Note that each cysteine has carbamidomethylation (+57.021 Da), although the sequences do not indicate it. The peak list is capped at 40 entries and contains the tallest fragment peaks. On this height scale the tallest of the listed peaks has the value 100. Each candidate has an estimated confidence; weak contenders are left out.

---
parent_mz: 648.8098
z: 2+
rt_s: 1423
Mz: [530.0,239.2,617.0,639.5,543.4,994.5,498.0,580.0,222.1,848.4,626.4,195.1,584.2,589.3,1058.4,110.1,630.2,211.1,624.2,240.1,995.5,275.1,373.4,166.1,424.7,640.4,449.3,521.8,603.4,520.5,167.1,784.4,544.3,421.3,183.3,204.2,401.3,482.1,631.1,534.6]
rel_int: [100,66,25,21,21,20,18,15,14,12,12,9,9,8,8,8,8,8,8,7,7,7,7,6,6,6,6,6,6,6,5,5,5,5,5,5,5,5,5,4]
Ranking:
1) THPLSHSSM[+15.9949]QR (almost certain, 98%)
Formula: C52H85N19O18S; Calculated monoisotopic mass: 1295.6041 Da; Error: +0.8 ppm; Explained intensity: 61%; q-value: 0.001; Order not shown by the fragments: T1-H2, P3-L4, S5-H6, S7-M9, Q10-R11
Fragment annotation:
imm. H 110.1
a2 211.1
b2-NH3 222.1
b2 239.2
a4 421.3
b4 449.3
b9++ 498.0
y9++ 530.0
y10-H2O++ 589.3
y5 624.2
precursor-H2O++ 639.5
y7 848.4
b9 994.5
b9 isotope 995.5
y9 1058.4

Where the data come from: Enzymatic digestion was performed using trypsin. The fragmentation method was HCD. Low-resolution MS/MS; allow 0.5 m/z on fragment masses.